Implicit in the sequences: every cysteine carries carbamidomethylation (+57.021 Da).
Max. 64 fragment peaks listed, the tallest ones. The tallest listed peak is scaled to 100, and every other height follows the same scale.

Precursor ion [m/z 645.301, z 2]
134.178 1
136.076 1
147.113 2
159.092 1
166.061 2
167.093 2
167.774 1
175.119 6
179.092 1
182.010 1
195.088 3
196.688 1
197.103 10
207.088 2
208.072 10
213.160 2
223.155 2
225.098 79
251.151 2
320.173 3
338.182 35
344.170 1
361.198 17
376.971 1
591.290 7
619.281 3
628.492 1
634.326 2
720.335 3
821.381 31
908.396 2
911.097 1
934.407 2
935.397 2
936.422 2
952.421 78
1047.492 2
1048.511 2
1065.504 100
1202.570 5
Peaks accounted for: [(175.119, "y1"), (361.198, "y2"), (591.290, "y4"), (720.335, "y5"), (821.381, "y6"), (952.421, "y7"), (1065.504, "y8"), (1202.570, "y9"), (225.098, "b2"), (338.182, "b3"), (344.170, "y2-NH3"), (934.407, "y7-H2O"), (935.397, "y7-NH3"), (1047.492, "y8-H2O"), (207.088, "b2-H2O"), (320.173, "b3-H2O"), (197.103, "a2"), (223.155, "int(HL-CO)"), (251.151, "int(HL)"), (159.092, "imm. W")]
Potential peptides:
  SHLMTETEWR: 0.99
Modified residues: none
Molecular formula: C55H84N16O18S
Calculated mass: 1288.5870 Da
Intensity explained: 90%
Bond coverage: 8 of 9
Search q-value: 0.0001
Residues the ladder does not order: T7-E8

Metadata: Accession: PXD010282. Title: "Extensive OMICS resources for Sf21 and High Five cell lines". The study's record names Spodoptera frugiperda and Trichoplusia ni. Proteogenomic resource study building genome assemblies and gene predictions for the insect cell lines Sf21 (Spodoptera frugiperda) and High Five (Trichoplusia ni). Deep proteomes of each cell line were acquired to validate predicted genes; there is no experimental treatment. Sample details: strain: High Five; material: cells; extract: tryptic peptides, high pH reversed-phase prefractionated; method: MaxQuant Andromeda peak list, HCD FTMS. The digesting enzyme was trypsin. Processing: isotope clusters collapsed and converted to charge 1; other peaks left as measured.